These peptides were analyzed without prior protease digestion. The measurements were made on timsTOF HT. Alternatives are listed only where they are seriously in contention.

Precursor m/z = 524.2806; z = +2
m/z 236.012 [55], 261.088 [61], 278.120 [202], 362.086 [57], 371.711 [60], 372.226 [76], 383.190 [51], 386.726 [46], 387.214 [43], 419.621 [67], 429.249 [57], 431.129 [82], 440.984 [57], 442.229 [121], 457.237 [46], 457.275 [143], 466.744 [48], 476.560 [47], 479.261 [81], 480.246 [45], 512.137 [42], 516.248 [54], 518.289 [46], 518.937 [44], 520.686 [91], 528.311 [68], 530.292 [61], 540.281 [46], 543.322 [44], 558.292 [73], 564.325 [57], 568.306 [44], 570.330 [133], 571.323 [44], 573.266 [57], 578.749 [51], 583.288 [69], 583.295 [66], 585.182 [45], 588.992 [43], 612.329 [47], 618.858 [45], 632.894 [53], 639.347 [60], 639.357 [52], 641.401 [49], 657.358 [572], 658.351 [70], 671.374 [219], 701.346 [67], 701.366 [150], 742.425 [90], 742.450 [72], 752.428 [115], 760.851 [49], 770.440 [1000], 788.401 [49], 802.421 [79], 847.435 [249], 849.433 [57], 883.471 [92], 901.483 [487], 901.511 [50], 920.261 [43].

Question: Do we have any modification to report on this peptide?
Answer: The answer is no.

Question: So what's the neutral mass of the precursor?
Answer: It comes to 1046.547 Da, via (m/z − 1.00728) × 2.

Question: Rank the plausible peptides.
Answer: VTKGAAELMQ
ID confidence: almost certain

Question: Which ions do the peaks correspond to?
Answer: 261.088 y2-NH3 | 278.120 y2 | 457.275 b5 | 528.311 b6 | 573.266 y5-H2O | 639.347 b7-H2O | 657.358 b7 | 742.450 a8 | 752.428 b8-H2O | 770.440 b8 | 847.435 y8 | 883.471 b9-H2O | 901.483 b9

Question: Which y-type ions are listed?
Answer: y2 and y8.

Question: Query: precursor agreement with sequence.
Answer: The m/z calculates to 524.2788, so the error is +3.4 ppm.

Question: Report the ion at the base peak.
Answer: At m/z 770.440 the ion is b8, which denotes the first 8 residues (VTKGAAEL), charge 1+.